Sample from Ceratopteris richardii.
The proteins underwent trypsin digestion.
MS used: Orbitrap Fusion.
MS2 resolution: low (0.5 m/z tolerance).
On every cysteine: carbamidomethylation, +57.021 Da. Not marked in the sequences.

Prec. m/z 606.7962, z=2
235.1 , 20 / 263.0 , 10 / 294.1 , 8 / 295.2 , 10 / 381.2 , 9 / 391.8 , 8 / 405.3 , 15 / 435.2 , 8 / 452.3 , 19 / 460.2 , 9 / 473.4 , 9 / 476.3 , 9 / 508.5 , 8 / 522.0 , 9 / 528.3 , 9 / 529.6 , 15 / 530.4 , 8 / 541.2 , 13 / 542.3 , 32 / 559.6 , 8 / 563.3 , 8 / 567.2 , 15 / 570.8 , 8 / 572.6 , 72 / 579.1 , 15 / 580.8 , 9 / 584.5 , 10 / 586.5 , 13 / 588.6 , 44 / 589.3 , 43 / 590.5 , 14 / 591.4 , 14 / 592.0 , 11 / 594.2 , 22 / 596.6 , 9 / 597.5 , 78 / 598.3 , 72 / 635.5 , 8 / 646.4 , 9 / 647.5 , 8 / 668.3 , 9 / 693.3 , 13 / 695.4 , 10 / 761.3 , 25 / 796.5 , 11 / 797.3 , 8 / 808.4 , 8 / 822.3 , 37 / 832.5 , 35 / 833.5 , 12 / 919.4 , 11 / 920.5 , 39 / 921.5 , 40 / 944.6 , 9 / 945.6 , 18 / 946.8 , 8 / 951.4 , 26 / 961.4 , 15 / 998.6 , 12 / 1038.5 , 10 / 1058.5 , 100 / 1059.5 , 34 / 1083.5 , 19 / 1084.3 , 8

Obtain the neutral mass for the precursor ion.
M = (m/z − 1.00728) × 2 = 1211.578 Da.

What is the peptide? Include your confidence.
GPPEADQLTER 0.99

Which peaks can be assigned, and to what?
381.2 is b4; 405.3 is y3; 452.3 is b5; 567.2 is b6; 597.5 is prec-H2O++; 646.4 is y5; 695.4 is b7; 761.3 is y6; 808.4 is b8; 832.5 is y7; 833.5 is y7 M+1; 961.4 is y8; 1038.5 is b10; 1058.5 is y9; 1059.5 is y9 M+1

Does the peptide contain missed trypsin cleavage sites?
The peptide contains none.

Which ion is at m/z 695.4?
The m/z 695.4 peak is b7, meaning the first 7 residues (GPPEADQ), charge 1+.